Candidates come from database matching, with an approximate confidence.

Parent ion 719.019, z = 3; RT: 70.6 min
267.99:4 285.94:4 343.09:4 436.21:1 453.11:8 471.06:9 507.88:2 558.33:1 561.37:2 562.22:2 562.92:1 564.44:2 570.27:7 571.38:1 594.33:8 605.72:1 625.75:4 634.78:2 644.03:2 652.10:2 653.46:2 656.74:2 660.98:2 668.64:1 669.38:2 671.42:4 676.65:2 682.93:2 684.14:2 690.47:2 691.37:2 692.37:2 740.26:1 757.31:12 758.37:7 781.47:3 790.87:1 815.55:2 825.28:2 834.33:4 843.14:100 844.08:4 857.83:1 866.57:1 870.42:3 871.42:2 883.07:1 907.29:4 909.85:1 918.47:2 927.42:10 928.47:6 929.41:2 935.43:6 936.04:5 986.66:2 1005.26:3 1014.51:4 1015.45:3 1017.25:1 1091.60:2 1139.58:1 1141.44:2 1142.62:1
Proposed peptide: [Formyl]-EQGQPFQGQLSGLYYNGLK
Chance of being right: 85%
Share of listed intensity explained: 67% | Cleavages seen: 8 of 18 | Neutral mass: 2154.035 Da | Residues whose order the peaks leave open: E1-Q2, P5-L10, Y15-K19
Explained peaks: 267.99: b2-H2O+, 285.94: b2+, 343.09: b3+, 453.11: b4-H2O+, 471.06: b4+, 562.22: b10-H2O++, 594.33: y5+, 757.31: y6+, 758.37: y6+ isotope, 781.47: b14++, 825.28: b7-H2O+, 843.14: y15++ or b7+, 870.42: y7+, 871.42: y7+ isotope, 927.42: y8+, 928.47: y8+ isotope, 935.43: y17++, 1014.51: y9+, 1015.45: y9+ isotope

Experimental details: Species in the dataset: Mus musculus and Rattus norvegicus. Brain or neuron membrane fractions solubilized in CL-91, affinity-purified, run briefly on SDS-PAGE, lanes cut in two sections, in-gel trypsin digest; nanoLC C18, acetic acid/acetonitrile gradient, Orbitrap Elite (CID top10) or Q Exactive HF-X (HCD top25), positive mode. Sample conditions: material: brain membrane fraction; treatment: affinity purification with anti-NRX1A; method: Orbitrap Elite, CID top10. Protein digestion was performed with trypsin. MS2 fragmentation method: CID. Fragment tolerance: 0.5 m/z.